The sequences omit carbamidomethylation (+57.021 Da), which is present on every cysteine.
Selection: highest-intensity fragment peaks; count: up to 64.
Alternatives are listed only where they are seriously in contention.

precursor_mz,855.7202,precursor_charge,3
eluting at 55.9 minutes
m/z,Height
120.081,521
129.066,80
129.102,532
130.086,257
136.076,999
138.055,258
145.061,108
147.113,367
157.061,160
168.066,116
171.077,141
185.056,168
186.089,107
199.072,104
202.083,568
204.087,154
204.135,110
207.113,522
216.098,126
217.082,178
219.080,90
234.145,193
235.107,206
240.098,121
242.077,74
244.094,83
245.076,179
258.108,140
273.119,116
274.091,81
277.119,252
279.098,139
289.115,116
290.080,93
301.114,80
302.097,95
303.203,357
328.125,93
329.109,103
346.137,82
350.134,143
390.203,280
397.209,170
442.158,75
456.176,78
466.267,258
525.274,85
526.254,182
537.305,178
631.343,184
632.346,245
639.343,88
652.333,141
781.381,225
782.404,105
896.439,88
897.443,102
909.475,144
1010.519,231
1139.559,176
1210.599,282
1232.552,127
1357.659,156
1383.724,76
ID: SNSGQQENTDFFAETKEDAYGVK [99%]
Mods: none; Formula: C109H161N29O43; Precursor mass error: +3.3 ppm; Backbone bonds with an ion: 14 of 22; Protein: Uncharacterized protein (TDE_0443, Q73QK0); Location: 181-203; Order not shown by the fragments: S1-N2, Q5-F11, G21-V22
Annotation:
147.113  y_1
303.203  y_3
466.267  y_4
537.305  y_5
652.333  y_6
781.381  y_7
909.475  y_8
1010.519  y_9
1139.559  y_10
1210.599  y_11
1357.659  y_12
202.083  b_2
289.115  b_3
346.137  b_4
129.102  y_1-H2O
130.086  y_1-NH3
185.056  b_2-NH3
328.125  b_4-H2O
329.109  b_4-NH3
145.061  internal-SG
186.089  internal-GQ
199.072  internal-TD-H2O
207.113  internal-AY-CO
216.098  internal-NT
217.082  internal-TD
235.107  internal-AY
240.098  internal-QE-H2O
244.094  internal-EN
245.076  internal-ED
258.108  internal-QE
273.119  internal-SGQ
350.134  internal-DAY
120.081  immonium F
136.076  immonium Y

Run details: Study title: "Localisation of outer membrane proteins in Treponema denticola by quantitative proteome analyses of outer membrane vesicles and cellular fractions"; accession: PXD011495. The sample was obtained from Treponema denticola ATCC 35405. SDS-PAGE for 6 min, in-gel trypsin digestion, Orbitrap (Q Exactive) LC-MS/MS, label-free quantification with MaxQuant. Sample details: strain: ATCC 35405. Peptides were produced with trypsin as the protease. The instrument was Q Exactive, and the fragmentation method was HCD.